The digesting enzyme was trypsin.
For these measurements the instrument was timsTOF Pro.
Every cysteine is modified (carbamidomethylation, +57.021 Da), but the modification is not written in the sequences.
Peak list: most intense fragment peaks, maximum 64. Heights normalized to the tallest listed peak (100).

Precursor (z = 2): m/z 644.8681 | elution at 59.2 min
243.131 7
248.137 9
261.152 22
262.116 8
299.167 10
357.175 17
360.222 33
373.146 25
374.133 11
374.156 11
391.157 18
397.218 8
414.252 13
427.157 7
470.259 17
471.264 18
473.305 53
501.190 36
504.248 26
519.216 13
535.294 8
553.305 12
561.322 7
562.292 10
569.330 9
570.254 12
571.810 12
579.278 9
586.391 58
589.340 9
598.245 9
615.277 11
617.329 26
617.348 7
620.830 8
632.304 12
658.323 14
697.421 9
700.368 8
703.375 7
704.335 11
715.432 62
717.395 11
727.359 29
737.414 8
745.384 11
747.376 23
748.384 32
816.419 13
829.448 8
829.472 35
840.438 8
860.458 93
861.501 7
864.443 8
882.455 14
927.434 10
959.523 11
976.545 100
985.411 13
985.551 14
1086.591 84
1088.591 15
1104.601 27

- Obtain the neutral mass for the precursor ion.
  That works out to 1287.722 Da: (m/z − 1.00728) × 2.

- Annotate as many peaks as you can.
  243.131 -> int EI, 261.152 -> y2, 262.116 -> int FN, 357.175 -> int NEI, 360.222 -> y3, 373.146 -> int FNE-H2O, 391.157 -> int FNE, 470.259 -> int NEIL, 473.305 -> y4, 519.216 -> int QFNE, 586.391 -> y5, 697.421 -> y6-H2O, 715.432 -> y6, 816.419 -> b7, 829.472 -> y7, 959.523 -> y8-NH3, 976.545 -> y8, 1086.591 -> y9-H2O, 1104.601 -> y9

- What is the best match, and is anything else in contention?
  LAQFNEILVNK
Probability: 0.99

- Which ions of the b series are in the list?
  b7.

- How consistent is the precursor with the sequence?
  Expected m/z 644.8666; deviation +2.3 ppm.